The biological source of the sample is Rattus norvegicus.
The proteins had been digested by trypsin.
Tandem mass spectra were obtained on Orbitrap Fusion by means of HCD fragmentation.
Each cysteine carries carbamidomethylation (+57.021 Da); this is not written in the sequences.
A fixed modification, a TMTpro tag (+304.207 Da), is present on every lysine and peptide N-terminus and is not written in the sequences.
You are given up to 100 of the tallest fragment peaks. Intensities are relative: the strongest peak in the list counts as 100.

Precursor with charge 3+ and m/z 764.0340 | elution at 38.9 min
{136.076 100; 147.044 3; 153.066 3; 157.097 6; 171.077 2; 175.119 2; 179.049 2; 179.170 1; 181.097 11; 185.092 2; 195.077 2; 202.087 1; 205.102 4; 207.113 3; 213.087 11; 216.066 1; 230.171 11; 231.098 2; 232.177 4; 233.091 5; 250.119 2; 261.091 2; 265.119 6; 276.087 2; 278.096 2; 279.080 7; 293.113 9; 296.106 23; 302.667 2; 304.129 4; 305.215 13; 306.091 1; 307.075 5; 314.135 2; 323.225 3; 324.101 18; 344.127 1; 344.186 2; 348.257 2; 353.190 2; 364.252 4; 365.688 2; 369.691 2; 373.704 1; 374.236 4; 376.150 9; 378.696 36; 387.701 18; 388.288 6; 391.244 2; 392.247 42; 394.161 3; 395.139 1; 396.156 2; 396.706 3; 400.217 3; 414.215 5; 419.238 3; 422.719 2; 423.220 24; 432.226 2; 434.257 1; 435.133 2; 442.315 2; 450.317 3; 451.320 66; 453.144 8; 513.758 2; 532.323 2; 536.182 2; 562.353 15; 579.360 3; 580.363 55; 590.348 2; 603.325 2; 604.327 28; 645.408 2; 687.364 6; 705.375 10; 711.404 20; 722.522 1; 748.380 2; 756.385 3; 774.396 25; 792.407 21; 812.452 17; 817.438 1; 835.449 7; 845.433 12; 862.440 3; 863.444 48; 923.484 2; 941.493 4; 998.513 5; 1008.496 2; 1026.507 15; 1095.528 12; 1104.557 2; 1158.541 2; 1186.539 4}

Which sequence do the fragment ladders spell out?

Taking the precursor at m/z 764.0340 with its charge of 3+, we get a neutral mass of 2289.080 Da.

y ladder as read from the C-terminus, with water plus a proton (19.018) as the base:
y1 451.320: +432.302 = K(+304.21)
y2 580.363: +129.043 = E
y3 711.404: +131.041 = M
y4 812.452: +101.048 = T
y5 941.493: +129.041 = E
y6 1104.557: +163.064 = Y
Delta mass, final y ion to intact peptide (MH+): 1185.53 = an open gap

Series: b; read from: N-terminus; start: a proton (1.007):
b1 392.247: +391.240 = S with the terminal +304.21
b3 604.327: +212.080 = a mass that would fit D + P
b4 705.375: +101.048 = T
b5 792.407: +87.032 = S
b6 863.444: +71.037 = A
b7 1026.507: +163.063 = Y
b8 1186.539: +160.032 = C(+57.02)

Combined: S{212.080}TSAYCYETMEK. These steps give only the mass of each gap.

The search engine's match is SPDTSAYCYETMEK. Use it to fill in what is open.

- PD: calculated 212.080, observed 212.080
The whole peptide comes to 2289.079 Da, against 2289.080 measured.

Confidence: high
Fragment matches: 451.320 y1; 580.363 y2; 711.404 y3; 812.452 y4; 941.493 y5; 1104.557 y6; 392.247 b1; 604.327 b3; 705.375 b4; 792.407 b5; 863.444 b6; 1026.507 b7; 1186.539 b8; 562.353 y2-H2O; 923.484 y5-H2O; 687.364 b4-H2O; 774.396 b5-H2O; 845.433 b6-H2O; 1008.496 b7-H2O; 364.252 a1; 835.449 a6; 998.513 a7; 1158.541 a8; 185.092 internal PD-CO; 213.087 internal PD; 231.098 internal ET; 261.091 internal ME; 265.119 internal YE-CO; 293.113 internal YE; 296.106 internal YC-CO; 314.135 internal PDT; 324.101 internal YC; 376.150 internal YET-H2O; 394.161 internal YET; 395.139 internal AYC; 435.133 internal CYE-H2O; 453.144 internal CYE; 136.076 Imm-Y; 305.215 tag ion